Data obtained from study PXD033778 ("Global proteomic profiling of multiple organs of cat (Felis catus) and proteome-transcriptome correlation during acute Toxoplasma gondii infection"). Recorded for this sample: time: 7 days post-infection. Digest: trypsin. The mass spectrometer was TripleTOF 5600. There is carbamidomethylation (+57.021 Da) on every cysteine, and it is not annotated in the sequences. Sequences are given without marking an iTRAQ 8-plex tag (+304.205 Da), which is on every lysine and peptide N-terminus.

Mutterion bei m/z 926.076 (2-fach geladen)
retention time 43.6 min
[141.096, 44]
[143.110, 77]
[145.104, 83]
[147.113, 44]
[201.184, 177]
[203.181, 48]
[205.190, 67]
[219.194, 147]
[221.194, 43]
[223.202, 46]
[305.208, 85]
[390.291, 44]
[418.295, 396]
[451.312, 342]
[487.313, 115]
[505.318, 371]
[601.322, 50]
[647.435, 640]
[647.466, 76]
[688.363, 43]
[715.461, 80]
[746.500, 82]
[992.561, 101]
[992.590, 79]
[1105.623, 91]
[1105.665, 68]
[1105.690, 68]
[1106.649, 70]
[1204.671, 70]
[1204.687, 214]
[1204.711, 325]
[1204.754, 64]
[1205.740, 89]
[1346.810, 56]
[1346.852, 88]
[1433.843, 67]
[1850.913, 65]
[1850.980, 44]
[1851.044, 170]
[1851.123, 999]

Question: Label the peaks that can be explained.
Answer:
451.312: y(1) +K
647.435: y(3) +PV
746.500: y(4) +V
487.313: y(6)^2+ +NL
1346.852: y(9) +PIY
1433.843: y(10) +S
418.295: b(1) +L
505.318: b(2) +S
715.461: b(4) +PI
992.561: b(6) +YN
1105.665: b(7) +L
1204.711: b(8) +V
390.291: a(1)
305.208: intact tag

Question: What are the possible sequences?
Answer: LSPIYNLVPVK, probability 99%

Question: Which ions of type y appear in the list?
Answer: y1, y3, y4, y6, y9 and y10.

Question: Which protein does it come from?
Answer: Complement component C9 (C9, A0ABI8A5A3), residues 478 to 488.